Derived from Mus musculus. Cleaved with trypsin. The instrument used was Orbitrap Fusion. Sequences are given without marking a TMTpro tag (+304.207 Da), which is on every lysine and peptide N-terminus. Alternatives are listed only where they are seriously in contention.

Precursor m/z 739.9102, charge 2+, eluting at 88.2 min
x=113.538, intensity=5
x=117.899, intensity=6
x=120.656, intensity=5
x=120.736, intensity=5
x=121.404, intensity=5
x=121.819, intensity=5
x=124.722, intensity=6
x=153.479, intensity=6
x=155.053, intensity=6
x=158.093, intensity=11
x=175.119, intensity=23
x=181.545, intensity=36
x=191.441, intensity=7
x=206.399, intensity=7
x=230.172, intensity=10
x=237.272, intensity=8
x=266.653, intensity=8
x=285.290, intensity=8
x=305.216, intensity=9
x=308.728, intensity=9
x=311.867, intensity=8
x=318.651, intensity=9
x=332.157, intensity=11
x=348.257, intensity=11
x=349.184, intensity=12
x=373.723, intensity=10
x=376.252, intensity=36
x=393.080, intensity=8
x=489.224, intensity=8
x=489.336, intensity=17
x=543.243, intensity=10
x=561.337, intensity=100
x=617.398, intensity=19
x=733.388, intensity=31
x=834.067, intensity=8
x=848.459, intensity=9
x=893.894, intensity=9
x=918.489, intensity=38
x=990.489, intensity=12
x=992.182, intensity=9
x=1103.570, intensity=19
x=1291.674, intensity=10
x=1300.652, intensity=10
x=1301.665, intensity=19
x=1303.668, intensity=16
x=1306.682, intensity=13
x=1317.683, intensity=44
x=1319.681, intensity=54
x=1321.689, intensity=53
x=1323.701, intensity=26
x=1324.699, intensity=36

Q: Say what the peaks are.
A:
| m/z | ion |
|---|---|
| 158.093 | y1-NH3+ |
| 175.119 | y1+ |
| 305.216 | whole tag |
| 332.157 | y3-NH3+ |
| 348.257 | a1+ |
| 349.184 | y3+ |
| 376.252 | b1+ |
| 489.336 | b2+ |
| 561.337 | y5+ |
| 617.398 | b3+ |
| 733.388 | y7+ |
| 918.489 | b6+ |
| 990.489 | y9+ |
| 1103.570 | y10+ |

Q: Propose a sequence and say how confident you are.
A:
1. ALQEGDLVSSR (very strong)

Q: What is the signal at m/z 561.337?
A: Assignment for m/z 561.337: y5+, i.e. the last 5 residues (LVSSR), charge 1+.